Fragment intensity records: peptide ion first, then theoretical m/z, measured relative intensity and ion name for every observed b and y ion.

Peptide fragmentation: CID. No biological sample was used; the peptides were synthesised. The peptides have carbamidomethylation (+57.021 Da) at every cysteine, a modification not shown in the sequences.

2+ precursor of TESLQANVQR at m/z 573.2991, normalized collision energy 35
175.119 34 y1 | 231.098 33 b2 | 303.178 48 y2 | 318.130 27 b3 | 358.196 16 y6++ | 402.246 56 y3 | 414.738 6 y7++ | 431.214 18 b4 | 458.254 38 y8++ | 516.289 64 y4 |
522.775 30 y9++ | 559.272 31 b5 | 587.326 84 y5 | 630.309 22 b6 | 715.385 100 y6 | 744.352 39 b7 | 828.469 28 y7 | 843.421 19 b8 | 915.501 85 y8 | 971.479 28 b9

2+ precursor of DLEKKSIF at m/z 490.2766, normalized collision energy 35
166.086 20 y1 | 229.118 26 b2 | 243.632 2 b4++ | 279.170 6 y2 | 311.700 2 y5++ | 351.195 1 b6++ | 358.161 10 b3 | 366.202 2 y3 | 376.221 17 y6++ | 407.737 21 b7++ |
432.763 100 y7++ | 494.297 3 y4 | 614.351 10 b5 | 622.392 42 y5 | 701.383 9 b6 | 751.435 44 y6 | 814.467 20 b7

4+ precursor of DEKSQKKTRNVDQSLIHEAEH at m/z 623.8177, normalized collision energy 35
245.077 2 b2 | 285.119 3 y2 | 311.633 27 y5++ | 355.177 2 y9+++ | 356.156 16 y3 | 368.175 11 y6++ | 373.172 2 b3 | 424.717 3 y7++ | 438.909 2 b11+++ | 460.204 3 b4 |
468.233 14 y8++ | 477.251 6 b12+++ | 485.199 29 y4 | 516.590 5 y13+++ | 519.938 8 b13+++ | 532.262 16 y9++ | 548.948 22 b14+++ | 550.273 17 y14+++ | 551.304 5 b9++ | 586.643 52 b15+++ |
588.262 10 b5 | 589.775 30 y10++ | 592.971 19 y15+++ | 608.326 17 b10++ | 635.669 3 y16+++ | 639.310 3 y11++ | 657.860 13 b11++ | 670.024 21 b17+++ | 678.356 3 y17+++ | 696.331 10 y12++ |
707.366 41 y18+++ | 713.038 24 b18+++ | 715.373 48 b12++ | 716.357 10 b6 | 735.342 33 y6 | 736.717 33 b19+++ | 750.065 44 y19+++ | 774.382 13 y13++ | 779.403 100 b13++ | 793.079 8 y20+++ |
822.919 24 b14++ | 824.906 6 y14++ | 844.452 3 b7 | 848.426 8 y7 | 879.461 63 b15++ | 888.953 6 y15++ | 936.003 60 b16++ | 1004.532 5 b17++

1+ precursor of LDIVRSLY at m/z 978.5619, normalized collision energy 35
342.202 1 b3 | 538.298 2 y4 | 597.372 7 b5 | 637.367 2 y5 | 684.404 3 b6 | 750.451 100 y6 | 797.488 8 b7

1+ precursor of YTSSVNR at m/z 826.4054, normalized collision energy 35
265.118 41 b2 | 289.162 26 y2 | 352.150 14 b3 | 388.230 52 y3 | 439.182 26 b4 | 475.262 100 y4 | 538.251 36 b5 | 562.294 90 y5 | 652.294 43 b6 | 663.342 31 y6

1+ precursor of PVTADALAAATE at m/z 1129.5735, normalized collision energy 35
369.213 3 b4 | 484.240 19 b5 | 555.277 10 b6 | 646.341 3 y7 | 668.361 21 b7 | 739.398 41 b8 | 810.436 75 b9 | 881.473 100 b10 | 982.520 56 b11

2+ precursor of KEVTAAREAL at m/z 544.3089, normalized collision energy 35
203.139 1 y2 | 258.145 11 b2 | 357.213 16 b3 | 378.722 3 b7++ | 443.243 14 b8++ | 458.261 6 b4 | 478.762 47 b9++ | 480.261 2 y9++ | 488.283 32 y4 | 529.298 8 b5 |
559.320 30 y5 | 600.335 5 b6 | 630.357 38 y6 | 731.405 88 y7 | 756.436 4 b7 | 830.473 100 y8 | 885.479 1 b8 | 956.516 2 b9 | 959.516 84 y9

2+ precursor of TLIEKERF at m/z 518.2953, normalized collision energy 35
166.086 4 y1 | 215.139 31 b2 | 290.166 2 y4++ | 322.187 8 y2 | 328.223 9 b3 | 354.687 3 y5++ | 411.229 100 y6++ | 435.756 57 b7++ | 451.230 18 y3 | 457.266 7 b4 |
467.771 9 y7++ | 579.325 33 y4 | 708.367 55 y5 | 714.403 3 b6 | 821.452 53 y6 | 870.504 3 b7